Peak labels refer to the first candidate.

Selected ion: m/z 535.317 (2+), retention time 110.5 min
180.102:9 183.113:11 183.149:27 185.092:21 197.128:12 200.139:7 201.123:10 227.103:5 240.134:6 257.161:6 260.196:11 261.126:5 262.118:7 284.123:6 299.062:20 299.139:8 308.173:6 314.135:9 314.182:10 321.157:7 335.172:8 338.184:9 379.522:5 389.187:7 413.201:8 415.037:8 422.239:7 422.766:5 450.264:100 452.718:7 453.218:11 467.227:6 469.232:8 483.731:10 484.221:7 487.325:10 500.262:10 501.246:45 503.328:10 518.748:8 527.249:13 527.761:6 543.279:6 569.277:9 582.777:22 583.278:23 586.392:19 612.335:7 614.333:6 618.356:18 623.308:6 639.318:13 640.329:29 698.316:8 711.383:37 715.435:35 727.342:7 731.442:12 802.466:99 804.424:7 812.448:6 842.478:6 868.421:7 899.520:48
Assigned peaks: y2 +LK at 260.196; y4 +NL at 487.325; y5 +V at 586.392; y6 +E at 715.435; y7 +S at 802.466; y8 +P at 899.520; y8++ at 450.264; int PSE at 314.135; int PSEV at 413.201; int PSEVN at 527.249; int PSEVNL at 640.329
Ranked matches:
* GIPSEVNLLK (prob. 99%)
Formula: C48H84N12O15 | Calculated mass: 1068.6179 Da | Matched intensity: 40% | Cleavages seen: 6 of 9 | Taxon: Chlorobaculum tepidum | Precursor neutral mass: 1068.619 Da | Stretches of unproven order: G1-I2, N7-L8, L9-K10

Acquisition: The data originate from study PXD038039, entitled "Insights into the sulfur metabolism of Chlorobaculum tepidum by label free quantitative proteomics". This one is from Chlorobaculum tepidum TLS. Experimental condition: material: whole cell lysate; time: 20 hours post incubation. Protein cleavage by trypsin. The method of fragmentation was HCD.